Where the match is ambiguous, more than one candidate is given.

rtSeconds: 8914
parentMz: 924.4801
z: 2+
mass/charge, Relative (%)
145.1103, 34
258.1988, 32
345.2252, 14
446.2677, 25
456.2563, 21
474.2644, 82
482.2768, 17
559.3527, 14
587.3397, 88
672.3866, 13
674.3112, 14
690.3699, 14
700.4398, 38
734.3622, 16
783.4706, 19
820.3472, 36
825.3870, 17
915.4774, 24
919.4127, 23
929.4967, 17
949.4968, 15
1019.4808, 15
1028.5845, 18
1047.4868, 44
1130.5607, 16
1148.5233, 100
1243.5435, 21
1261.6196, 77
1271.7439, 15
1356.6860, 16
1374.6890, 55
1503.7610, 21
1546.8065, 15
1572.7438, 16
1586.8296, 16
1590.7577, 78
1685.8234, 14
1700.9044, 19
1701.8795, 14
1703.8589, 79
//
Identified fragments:
whole tag	145.1103
b2	345.2252
a3	446.2677
b3-H2O	456.2563
b3	474.2644
b5	700.4398
b6-H2O	783.4706
y6	820.3472
prec-H2O 2+	915.4774
y7	919.4127
y8	1047.4868
y9	1148.5233
y10	1261.6196
b10	1271.7439
y11-H2O	1356.6860
y11	1374.6890
y12	1503.7610
y13-H2O	1572.7438
y13	1590.7577
b13	1700.9044
Peptide: [iTRAQ4plex]-LSELLTQVSRWENE [very high]
PTMs: an iTRAQ 4-plex tag on the N-terminus
Formula: C78[13C]3H130N21[15N]O27
Error: -4.9 ppm
Matched intensity: 62%
Bond coverage: 10 of 13
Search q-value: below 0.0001
Taxon: Acidithiobacillus ferrooxidans
Order taken from the database: S9-R10, W11-N13

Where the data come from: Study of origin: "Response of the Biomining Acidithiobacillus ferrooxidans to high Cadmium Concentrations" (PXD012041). In terms of species, the sample is from Acidithiobacillus ferrooxidans ATCC 53993. The study asks how the biomining acidophile Acidithiobacillus ferrooxidans ATCC 53993 copes with high cadmium concentrations. Cells grown without cadmium, cells adapted to 100 mM CdSO4 and cells given a 60 min shock in 75 mM CdSO4 were compared by iTRAQ 4-plex quantitative proteomics. The three labelled samples were pooled into one mix, which was injected three times as technical replicates. Recorded for this sample: strain: ATCC 53993; material: cells; itraq mix: control (114), adapted to 100 mM CdSO4 (115), 60 min shock in 75 mM CdSO4 (116). The protein sample was treated with trypsin for digestion. Data acquired on TripleTOF 5600.